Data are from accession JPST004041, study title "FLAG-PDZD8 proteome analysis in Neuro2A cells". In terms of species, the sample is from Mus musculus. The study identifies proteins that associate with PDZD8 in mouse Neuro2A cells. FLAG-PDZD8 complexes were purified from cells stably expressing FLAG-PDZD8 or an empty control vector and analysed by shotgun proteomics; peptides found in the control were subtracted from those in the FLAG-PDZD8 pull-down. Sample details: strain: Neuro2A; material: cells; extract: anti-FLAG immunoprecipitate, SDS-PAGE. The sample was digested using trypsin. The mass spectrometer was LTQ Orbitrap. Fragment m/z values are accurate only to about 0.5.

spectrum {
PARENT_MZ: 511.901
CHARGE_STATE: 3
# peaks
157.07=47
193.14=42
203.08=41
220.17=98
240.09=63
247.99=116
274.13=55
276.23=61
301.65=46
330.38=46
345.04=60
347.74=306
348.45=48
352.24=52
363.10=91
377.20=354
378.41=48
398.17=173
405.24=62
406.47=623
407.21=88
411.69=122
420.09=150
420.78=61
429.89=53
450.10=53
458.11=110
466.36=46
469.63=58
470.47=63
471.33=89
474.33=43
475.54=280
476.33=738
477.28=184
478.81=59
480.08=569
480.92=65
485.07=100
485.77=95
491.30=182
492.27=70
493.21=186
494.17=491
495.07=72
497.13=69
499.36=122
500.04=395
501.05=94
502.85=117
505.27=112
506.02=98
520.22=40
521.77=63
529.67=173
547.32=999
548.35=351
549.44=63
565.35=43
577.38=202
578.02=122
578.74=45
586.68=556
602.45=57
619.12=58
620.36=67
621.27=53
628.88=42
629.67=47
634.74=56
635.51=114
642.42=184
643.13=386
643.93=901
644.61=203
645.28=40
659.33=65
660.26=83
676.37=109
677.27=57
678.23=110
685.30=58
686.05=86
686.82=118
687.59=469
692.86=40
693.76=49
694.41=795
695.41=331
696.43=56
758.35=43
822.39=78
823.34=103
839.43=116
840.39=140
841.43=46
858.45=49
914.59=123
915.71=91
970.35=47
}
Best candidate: C[Carbamidomethyl]SN[Deamidated]EKGYFAVTEK 98%
Intensity explained: 47%; Backbone bonds with an ion: 9 of 12; Source protein: Protein flightless-1 homolog (Flii, Q9JJ28); Protein positions: 1171-1183; Protein's organism: Mus musculus; Measured neutral mass: 1532.681 Da
Labelled peaks:
- 220.17: a2
- 247.99: b2
- 276.23: y2
- 347.74: y6 2+
- 363.10: b3
- 377.20: y3
- 411.69: b7-H2O 2+
- 476.33: y4
- 477.28: y4 isotope
- 494.17: b8 2+
- 529.67: b9 2+
- 547.32: y5
- 548.35: y5 isotope
- 586.68: y10 2+
- 620.36: b5
- 643.93: y11 2+
- 687.59: y12 2+
- 694.41: y6 or b12 2+
- 840.39: b7
- 841.43: b7 isotope
- 914.59: y8
- 915.71: y8 isotope